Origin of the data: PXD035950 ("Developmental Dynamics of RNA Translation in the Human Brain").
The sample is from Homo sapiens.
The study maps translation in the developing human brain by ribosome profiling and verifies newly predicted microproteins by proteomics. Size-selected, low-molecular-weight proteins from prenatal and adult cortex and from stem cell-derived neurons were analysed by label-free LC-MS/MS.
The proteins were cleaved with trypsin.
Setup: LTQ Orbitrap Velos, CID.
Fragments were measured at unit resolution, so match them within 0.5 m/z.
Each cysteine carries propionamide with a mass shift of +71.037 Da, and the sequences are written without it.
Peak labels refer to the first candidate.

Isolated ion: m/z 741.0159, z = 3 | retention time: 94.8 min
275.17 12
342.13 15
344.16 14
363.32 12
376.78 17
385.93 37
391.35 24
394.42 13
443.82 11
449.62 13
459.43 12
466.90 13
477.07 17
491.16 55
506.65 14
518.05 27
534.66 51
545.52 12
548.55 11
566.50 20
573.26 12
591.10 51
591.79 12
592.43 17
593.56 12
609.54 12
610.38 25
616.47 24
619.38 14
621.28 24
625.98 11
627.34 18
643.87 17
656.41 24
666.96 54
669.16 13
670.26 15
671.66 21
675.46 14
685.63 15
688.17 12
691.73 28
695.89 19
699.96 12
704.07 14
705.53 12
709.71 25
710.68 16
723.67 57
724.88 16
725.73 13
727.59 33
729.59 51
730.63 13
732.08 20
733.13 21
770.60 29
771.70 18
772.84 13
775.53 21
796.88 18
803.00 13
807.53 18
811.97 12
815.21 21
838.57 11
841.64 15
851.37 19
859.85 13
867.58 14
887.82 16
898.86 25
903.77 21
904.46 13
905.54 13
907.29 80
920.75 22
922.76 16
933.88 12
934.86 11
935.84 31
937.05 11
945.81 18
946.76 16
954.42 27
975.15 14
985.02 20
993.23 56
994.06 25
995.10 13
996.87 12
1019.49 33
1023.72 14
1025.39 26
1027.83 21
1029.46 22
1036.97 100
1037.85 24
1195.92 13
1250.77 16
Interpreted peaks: b6++ (385.93); b8++ (491.16); b9++ (534.66); b10++ (591.10); b7 (867.58); b16++ (907.29); b17++ (935.84); b18++ (993.23); b19++ (1036.97)
Candidates, best first: {"HKDLYLPLSLDDSDSLGDSM": 0.99}
Calculated monoisotopic mass: 2220.0256 Da | Bonds covered: 9 of 19 | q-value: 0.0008 | Source protein: Neuronal migration protein doublecortin (DCX, O43602) | Location: 346-365 | Species: Homo sapiens